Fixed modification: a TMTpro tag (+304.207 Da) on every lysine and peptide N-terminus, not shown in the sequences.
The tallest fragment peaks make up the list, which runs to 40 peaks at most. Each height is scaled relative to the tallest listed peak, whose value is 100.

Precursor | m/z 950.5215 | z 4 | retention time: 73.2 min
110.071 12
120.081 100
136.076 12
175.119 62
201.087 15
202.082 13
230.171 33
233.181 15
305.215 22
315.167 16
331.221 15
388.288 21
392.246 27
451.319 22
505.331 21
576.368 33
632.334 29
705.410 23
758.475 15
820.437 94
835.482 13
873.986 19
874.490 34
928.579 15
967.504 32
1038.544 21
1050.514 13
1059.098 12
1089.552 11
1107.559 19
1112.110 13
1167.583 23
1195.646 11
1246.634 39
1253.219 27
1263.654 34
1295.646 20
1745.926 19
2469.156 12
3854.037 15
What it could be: {"SLAEDFAEQPIKDAVITVPVFFNQAERR": 0.99}
Elemental formula: C160[13C]14H274N40[15N]4O50; Calculated monoisotopic mass: 3798.0602 Da; Precursor error: -0.9 ppm; Backbone bonds with an ion: 14 of 27; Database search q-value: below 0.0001; Taxon: Homo sapiens; Residues the ladder does not order: P10-D13, A14-V15, I16-V18, P19-E26
Fragment matches:
| m/z | ion |
|---|---|
| 120.081 | immonium F |
| 175.119 | y1+ |
| 201.087 | internal-AE |
| 305.215 | cleaved tag |
| 331.221 | y2+ |
| 392.246 | b1+ |
| 505.331 | b2+ |
| 576.368 | b3+ |
| 632.334 | y10++ |
| 705.410 | b4+ |
| 758.475 | internal-PIKD |
| 820.437 | b5+ |
| 835.482 | y19+++ |
| 873.986 | y15++ |
| 874.490 | y15++ 13C |
| 928.579 | internal-PIKDAV |
| 967.504 | b6+ |
| 1038.544 | b7+ |
| 1050.514 | y8-NH3+ |
| 1112.110 | b15++ |
| 1167.583 | b8+ |
| 1246.634 | y10-NH3+ |
| 1263.654 | y10+ |
| 1295.646 | b9+ |

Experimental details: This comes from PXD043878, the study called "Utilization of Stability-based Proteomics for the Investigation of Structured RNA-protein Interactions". Source organism: Homo sapiens. The sample: strain: LNCaP; material: nuclear lysate. The proteins were cleaved with trypsin. The instrument was Orbitrap Exploris 480, and the fragmentation method was HCD.